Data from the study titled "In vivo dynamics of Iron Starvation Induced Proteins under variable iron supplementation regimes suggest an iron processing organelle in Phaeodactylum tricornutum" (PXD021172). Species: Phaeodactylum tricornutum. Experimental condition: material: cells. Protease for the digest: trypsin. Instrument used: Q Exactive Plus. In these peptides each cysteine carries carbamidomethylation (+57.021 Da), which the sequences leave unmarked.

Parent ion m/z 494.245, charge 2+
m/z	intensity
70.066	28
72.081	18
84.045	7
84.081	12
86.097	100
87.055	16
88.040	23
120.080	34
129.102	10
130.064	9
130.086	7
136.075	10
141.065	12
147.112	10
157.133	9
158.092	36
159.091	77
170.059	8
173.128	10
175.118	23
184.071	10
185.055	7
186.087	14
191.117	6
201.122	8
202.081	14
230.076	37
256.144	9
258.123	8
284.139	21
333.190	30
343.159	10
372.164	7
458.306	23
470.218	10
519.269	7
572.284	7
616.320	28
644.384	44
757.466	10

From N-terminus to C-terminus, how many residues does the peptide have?
It contains 7 residues.

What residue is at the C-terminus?
K = lysine.

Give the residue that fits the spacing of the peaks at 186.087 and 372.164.
A gap of 186.077 fits tryptophan (W), residue mass 186.079.

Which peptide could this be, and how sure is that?
NAWPWWK
Probability correct: 0.99

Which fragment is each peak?
Imm-W 159.091
a2 158.092
y2 333.190
Imm-P 70.066
y4 616.320
a1 87.055
b2 186.087
Imm-K-NH3 84.081
y1-H2O 129.102
WPW internal 470.218
y1 147.112
b3 372.164
y1-NH3 130.086
y3 519.269
Probably co-isolated: NDIWAVLR [z=2] - y1 175.118, b2 230.076, b3 343.159, y4 458.306, y5 644.384, y6 757.466